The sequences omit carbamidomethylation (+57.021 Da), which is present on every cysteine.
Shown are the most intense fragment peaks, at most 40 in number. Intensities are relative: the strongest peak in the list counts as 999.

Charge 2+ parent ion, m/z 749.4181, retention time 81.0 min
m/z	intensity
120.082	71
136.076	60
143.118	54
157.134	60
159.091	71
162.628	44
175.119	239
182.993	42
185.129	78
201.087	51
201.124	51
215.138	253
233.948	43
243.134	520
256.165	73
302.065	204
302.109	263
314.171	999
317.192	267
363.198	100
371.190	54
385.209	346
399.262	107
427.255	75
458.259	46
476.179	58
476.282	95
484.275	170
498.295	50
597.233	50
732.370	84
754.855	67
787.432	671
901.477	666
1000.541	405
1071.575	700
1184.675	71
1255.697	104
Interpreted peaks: 175.119 [y1], 363.198 [y3], 476.282 [y4], 787.432 [y7], 901.477 [y8], 1000.541 [y9], 1071.575 [y10], 1255.697 [y12], 243.134 [b2], 314.171 [b3], 427.255 [b4], 498.295 [b5], 215.138 [a2], 399.262 [a4], 157.134 [internal AI-CO], 185.129 [internal AI], 201.087 [internal EA], 201.124 [internal IS], 256.165 [internal AIA], 385.209 [internal EAIA]
Proposed sequence: IEAIAVNPVDISTR
Match confidence: confident
Formula: C65H112N18O22 | Share of listed intensity explained: 77% | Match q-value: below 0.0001 | Species: Liquorilactobacillus hordei | Observed mass: 1496.822 Da | Order not fixed by the main ion series: I1-E2, P8-D10, S12-T13

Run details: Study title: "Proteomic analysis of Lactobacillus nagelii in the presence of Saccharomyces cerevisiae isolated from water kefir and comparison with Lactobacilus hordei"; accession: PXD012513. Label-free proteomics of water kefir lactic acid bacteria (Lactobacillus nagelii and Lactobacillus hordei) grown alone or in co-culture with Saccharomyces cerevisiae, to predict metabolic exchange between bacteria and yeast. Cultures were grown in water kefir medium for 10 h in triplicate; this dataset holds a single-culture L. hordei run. Recorded for this sample: organism: Liquorilactobacillus hordei; strain: TMW 1.1822; material: whole culture cells; treatment: none (single culture); time: 10 hour; medium: water kefir medium. Protease for the digest: trypsin. Which instrument and fragmentation? Q Exactive HF and HCD.